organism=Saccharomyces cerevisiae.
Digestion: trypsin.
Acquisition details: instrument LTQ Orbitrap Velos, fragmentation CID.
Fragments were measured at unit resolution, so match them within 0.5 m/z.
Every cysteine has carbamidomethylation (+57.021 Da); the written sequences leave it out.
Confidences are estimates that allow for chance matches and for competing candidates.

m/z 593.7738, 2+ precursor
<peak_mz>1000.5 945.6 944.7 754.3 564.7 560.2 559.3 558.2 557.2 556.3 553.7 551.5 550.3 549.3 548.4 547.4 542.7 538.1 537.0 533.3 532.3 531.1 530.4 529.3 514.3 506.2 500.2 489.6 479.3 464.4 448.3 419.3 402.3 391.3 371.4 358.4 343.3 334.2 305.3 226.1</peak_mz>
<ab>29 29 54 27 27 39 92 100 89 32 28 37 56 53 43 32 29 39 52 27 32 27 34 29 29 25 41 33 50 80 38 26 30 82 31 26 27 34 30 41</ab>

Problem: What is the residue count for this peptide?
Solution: Residues: 10.

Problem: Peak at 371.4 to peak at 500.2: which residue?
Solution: A gap of 128.8 fits glutamate (E), residue mass 129.0.

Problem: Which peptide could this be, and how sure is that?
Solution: NQDSNQEFAK[Label:13C(6)] (prob. 0.98)

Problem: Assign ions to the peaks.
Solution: y8 at 944.7; y9^2+ at 537.0; b2-NH3 at 226.1; y4 at 500.2; y3 at 371.4; y8 isotope at 945.6; b3 at 358.4

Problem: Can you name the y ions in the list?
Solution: y3, y4, y8 and y9.

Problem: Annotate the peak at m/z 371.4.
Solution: mz=371.4; ion=y3; description=the last 3 residues (FAK), charge 1+